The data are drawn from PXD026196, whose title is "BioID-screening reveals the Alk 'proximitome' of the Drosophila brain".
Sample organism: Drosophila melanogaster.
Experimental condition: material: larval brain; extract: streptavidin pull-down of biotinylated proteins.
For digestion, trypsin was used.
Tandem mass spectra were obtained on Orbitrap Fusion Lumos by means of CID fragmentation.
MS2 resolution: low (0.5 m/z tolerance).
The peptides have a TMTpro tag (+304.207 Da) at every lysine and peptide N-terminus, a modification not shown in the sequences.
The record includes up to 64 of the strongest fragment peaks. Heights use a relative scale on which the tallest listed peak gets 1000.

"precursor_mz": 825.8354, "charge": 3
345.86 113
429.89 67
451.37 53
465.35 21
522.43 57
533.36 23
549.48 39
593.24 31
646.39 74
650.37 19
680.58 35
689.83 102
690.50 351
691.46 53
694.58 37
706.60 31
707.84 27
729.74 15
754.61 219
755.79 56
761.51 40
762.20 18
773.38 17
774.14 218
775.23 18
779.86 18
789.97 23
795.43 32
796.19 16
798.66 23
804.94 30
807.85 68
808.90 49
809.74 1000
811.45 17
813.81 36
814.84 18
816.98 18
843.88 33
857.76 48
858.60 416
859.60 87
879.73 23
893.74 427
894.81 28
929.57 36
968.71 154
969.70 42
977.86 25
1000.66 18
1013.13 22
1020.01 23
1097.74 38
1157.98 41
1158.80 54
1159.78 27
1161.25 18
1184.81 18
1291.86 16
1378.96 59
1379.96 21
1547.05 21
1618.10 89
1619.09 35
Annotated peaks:
y1 +K	451.37
y2 +A	522.43
y4 +PA	690.50
y4^2+	345.86
y5 +A	761.51
y6 +P	858.60
y6^2+	429.89
y7 +A	929.57
y7^2+	465.35
y8 +A	1000.66
y9 +P	1097.74
y9^2+	549.48
y10 +S	1184.81
y13^2+ +PPE	754.61
y14^2+ +A	789.97
b6	968.71
b7^2+ +P	533.36
b9 +PE	1291.86
b9^2+	646.39
b10 +S	1378.96
b10^2+	689.83
b12 +PA	1547.05
b12^2+	774.14
b13 +A	1618.10
b13^2+	809.74
b15^2+ +PA	893.74
b17^2+ +PA	977.86
b18^2+ +A	1013.13
b5-18	879.73
y4 M+1	691.46
y6 M+1	859.60
b6 M+1	969.70
b10 M+1	1379.96
b13 M+1	1619.09
Assignment: RPLILAPPESPAAPAPAAK
Confidence in the match: 99%
Alternatives: n/a
Mods: only the fixed ones
Molecular formula: C102[13C]14H193N25[15N]4O29
Theoretical neutral mass: 2474.4870 Da
Intensity explained: 82%
Cleavages seen: 12 of 18
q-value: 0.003
Observed mass: 2474.484 Da
Order taken from the database: R1-L5, P8-E9, P16-A17